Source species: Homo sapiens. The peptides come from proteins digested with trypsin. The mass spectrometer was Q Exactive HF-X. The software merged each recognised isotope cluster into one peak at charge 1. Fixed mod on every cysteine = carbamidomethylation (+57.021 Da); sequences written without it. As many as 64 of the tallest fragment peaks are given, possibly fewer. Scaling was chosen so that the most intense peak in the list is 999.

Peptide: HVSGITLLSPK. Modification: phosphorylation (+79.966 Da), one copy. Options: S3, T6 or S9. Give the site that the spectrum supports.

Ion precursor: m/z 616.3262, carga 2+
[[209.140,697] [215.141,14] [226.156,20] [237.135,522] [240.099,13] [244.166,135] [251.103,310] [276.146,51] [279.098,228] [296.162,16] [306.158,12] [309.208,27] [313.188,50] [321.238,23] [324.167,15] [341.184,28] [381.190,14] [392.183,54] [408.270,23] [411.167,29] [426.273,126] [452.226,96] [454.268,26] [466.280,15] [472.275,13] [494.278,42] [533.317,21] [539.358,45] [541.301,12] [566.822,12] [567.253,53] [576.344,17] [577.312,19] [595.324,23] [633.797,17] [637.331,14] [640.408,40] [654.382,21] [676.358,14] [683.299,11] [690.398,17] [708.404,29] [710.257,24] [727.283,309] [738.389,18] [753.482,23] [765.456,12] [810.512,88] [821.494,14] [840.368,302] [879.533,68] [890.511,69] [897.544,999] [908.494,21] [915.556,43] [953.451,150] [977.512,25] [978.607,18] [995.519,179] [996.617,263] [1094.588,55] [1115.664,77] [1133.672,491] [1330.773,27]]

The modification is assigned to S9: HVSGITLLS(ph)PK. y3 at 411.167, b6 at 595.324 and b7 at 708.404 can be explained by S9 but not by T6. There is a fit between y3 at 411.167, b6 at 595.324 and b7 at 708.404 and S9, and none between y3 at 411.167, b6 at 595.324 and b7 at 708.404 and S3.

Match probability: 0.99
Peak annotations:
209.140: a2
215.141: int(IT)
226.156: y2-H2O
237.135: b2
244.166: y2
306.158: b3-H2O
313.188: y3-H3PO4
324.167: b3
381.190: b4
411.167: y3
426.273: y4-H3PO4
466.280: a5
494.278: b5
539.358: y5-H3PO4
577.312: b6-H2O
595.324: b6
637.331: y5
640.408: y6-H3PO4
690.398: b7-H2O
708.404: b7
738.389: y6
753.482: y7-H3PO4
810.512: y8-H3PO4
821.494: b8
890.511: b9-H3PO4
897.544: y9-H3PO4
908.494: y8
977.512: y9-H2O
995.519: y9
996.617: y10-H3PO4
1094.588: y10